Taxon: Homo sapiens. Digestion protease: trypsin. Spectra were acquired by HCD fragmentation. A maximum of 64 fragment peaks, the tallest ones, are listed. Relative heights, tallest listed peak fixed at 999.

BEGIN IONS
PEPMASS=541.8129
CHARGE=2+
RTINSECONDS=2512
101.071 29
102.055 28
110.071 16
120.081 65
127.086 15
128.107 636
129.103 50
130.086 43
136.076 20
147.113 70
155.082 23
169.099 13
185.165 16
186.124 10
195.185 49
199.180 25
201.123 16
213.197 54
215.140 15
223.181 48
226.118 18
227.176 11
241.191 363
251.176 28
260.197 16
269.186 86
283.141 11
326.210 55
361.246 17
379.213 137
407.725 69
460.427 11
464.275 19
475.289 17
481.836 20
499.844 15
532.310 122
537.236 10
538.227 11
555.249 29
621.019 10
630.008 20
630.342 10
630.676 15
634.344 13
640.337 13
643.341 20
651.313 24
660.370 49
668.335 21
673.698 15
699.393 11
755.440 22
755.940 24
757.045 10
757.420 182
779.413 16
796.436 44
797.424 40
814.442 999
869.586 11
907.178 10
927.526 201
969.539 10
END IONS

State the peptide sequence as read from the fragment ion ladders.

Precursor m/z 541.8129 at 2+ works out to 1081.611 Da neutral mass.

Start at 19.018 (water plus a proton) and follow the y series from the C-terminus:
y1 147.113: +128.095 = K
y2 260.197: +113.084 = L/I
y3 361.246: +101.049 = T
y4 475.289: +114.043 = N
y5 532.310: +57.021 = G
y6 660.370: +128.060 = Q
y7 757.420: +97.050 = P
y8 814.442: +57.022 = G
y9 927.526: +113.084 = L/I
The last y ion falls 155.09 short of MH+, which corresponds to L/I with the terminal +42.01

b series, reading in from the N-terminus, initial value a proton (1.007):
b(n) 269.186: +268.179 = a gap that this step does not resolve
b(n) 326.210: +57.024 = G

The matching sequence is [Acetyl]-ILGPQGNTIK, which has a calculated mass of 1081.613 Da. Note that the steps do not separate L from I.

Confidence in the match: very high
Fragment assignments: Imm-Q = 101.071 | internal GP-CO = 127.086 | a1 = 128.107 | y1-H2O = 129.103 | y1-NH3 = 130.086 | y1 = 147.113 | internal GP = 155.082 | internal TI = 215.140 | internal PQ = 226.118 | a2 = 241.191 | b2-H2O = 251.176 | y2 = 260.197 | b2 = 269.186 | internal GPQ = 283.141 | b3 = 326.210 | y3 = 361.246 | y7++ = 379.213 | y8++ = 407.725 | y4 = 475.289 | y5 = 532.310 | y6-NH3 = 643.341 | y6 = 660.370 | y7 = 757.420 | y8-H2O = 796.436 | y8-NH3 = 797.424 | y8 = 814.442 | y9 = 927.526